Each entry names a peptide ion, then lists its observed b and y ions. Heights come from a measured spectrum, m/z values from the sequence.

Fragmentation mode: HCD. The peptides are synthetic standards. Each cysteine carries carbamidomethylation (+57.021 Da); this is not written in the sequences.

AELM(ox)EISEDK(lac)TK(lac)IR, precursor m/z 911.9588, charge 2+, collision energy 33
<peaks>
175.119 156 = y1
201.087 164 = b2
288.203 44 = y2
314.171 146 = b3
461.206 102 = b4
488.319 66 = y3
589.367 91 = y4
590.249 96 = b5
789.483 169 = y5
904.510 209 = y6
1033.552 171 = y7
1120.584 999 = y8
1233.668 317 = y9
1362.711 261 = y10
1509.746 41 = y11
</peaks>

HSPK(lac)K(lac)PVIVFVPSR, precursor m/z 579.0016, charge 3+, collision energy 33
<peaks>
175.119 195 = y1
180.106 22 = y3++
225.098 180 = b2
359.204 327 = y3
361.695 385 = b5++
410.222 282 = b6++
458.272 238 = y4
459.756 150 = b7++
516.298 39 = b8++
522.267 187 = b4
605.341 764 = y5
704.409 999 = y6
722.383 913 = b5
817.493 763 = y7
916.561 67 = y8
918.504 331 = b7
1013.614 241 = y9
1031.588 131 = b8
1130.657 55 = b9
</peaks>

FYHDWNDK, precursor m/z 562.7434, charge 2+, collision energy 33
<peaks>
147.113 314 = y1
262.140 230 = y2
311.139 37 = b2
376.183 174 = y3
407.678 999 = y6++
448.198 175 = b3
489.209 193 = y7++
562.262 319 = y4
563.225 95 = b4
677.289 478 = y5
749.304 31 = b5
814.348 445 = y6
977.411 93 = y7
978.374 37 = b7
</peaks>

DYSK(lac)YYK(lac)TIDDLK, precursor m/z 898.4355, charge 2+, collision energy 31
<peaks>
147.113 319 = y1
260.197 333 = y2
279.098 999 = b2
366.130 76 = b3
375.224 119 = y3
490.251 280 = y4
566.246 172 = b4
597.272 45 = b8++
603.335 209 = y5
615.816 40 = y9++
704.383 352 = y6
715.874 17 = y10++
729.309 51 = b5
759.390 9 = y11++
840.922 24 = y12++
904.499 245 = y7
1067.562 516 = y8
1092.488 8 = b7
1230.625 444 = y9
1430.741 40 = y10
1517.773 72 = y11
</peaks>

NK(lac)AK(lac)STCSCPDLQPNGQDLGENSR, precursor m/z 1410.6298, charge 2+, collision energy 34
<peaks>
315.166 397 = b2
386.203 139 = b3
562.258 167 = y5
586.320 213 = b4
675.342 155 = y6
975.449 115 = y9
1186.545 999 = y11
1639.767 210 = y15
</peaks>

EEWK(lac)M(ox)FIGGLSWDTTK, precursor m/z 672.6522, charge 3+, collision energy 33
<peaks>
147.113 151 = y1
248.160 81 = y2
259.092 45 = b2
323.148 29 = b4++
349.208 129 = y3
396.665 80 = b5++
445.172 60 = b3
464.235 163 = y4
645.288 150 = b4
650.314 170 = y5
737.346 473 = y6
792.323 214 = b5
850.430 69 = y7
907.452 147 = y8
939.392 118 = b6
964.473 999 = y9
1077.557 60 = y10
1224.626 28 = y11
</peaks>

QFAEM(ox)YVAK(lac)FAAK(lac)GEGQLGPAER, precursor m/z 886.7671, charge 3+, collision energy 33
<peaks>
175.119 212 = y1
276.134 37 = b2
304.162 56 = y2
347.171 33 = b3
472.251 279 = y4
476.214 23 = b4
529.273 628 = y5
578.771 61 = b9++
607.312 43 = y11++
623.249 32 = b5
642.357 263 = y6
652.305 23 = b10++
770.416 125 = y7
786.313 67 = b6
827.437 391 = y8
885.381 117 = b7
956.418 86 = b8
956.480 143 = y9
1013.501 999 = y10
1156.534 145 = b9
1213.617 308 = y11
1284.654 332 = y12
1303.603 40 = b10
1355.691 185 = y13
1374.640 56 = b11
1445.677 33 = b12
1502.760 81 = y14
</peaks>

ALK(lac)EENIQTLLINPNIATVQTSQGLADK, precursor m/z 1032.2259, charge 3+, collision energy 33
<peaks>
147.113 190 = y1
185.128 79 = b2
262.140 87 = y2
333.177 228 = y3
385.245 502 = b3
446.261 79 = y4
499.761 83 = b8++
503.282 351 = y5
514.287 142 = b4
550.285 234 = b9++
631.341 152 = y6
643.330 129 = b5
718.373 362 = y7
757.373 176 = b6
771.910 157 = y15++
819.421 503 = y8
870.457 659 = b7
947.479 489 = y9
998.515 175 = b8
1046.548 427 = y10
1099.563 200 = b9
1147.595 677 = y11
1212.647 168 = b10
1218.632 999 = y12
1325.731 134 = b11
1331.717 278 = y13
1445.759 123 = y14
1542.812 602 = y15
1656.855 149 = y16
1769.939 65 = y17
</peaks>

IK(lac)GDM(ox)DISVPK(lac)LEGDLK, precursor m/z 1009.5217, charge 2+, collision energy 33
<peaks>
147.113 360 = y1
260.197 169 = y2
314.207 347 = b2
375.224 109 = y3
432.245 175 = y4
561.288 202 = y5
674.372 151 = y6
748.318 111 = b6
971.541 999 = y8
1157.641 336 = y10
</peaks>

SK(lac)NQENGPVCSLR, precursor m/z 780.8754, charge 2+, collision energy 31
<peaks>
175.119 813 = y1
288.155 999 = b2
288.203 216 = y2
375.235 408 = y3
394.708 70 = y7++
402.198 288 = b3
451.729 27 = y8++
530.257 180 = b4
637.278 21 = b11++
659.299 133 = b5
731.387 19 = y6
773.342 56 = b6
788.408 622 = y7
830.364 16 = b7
927.417 33 = b8
1273.548 108 = b11
</peaks>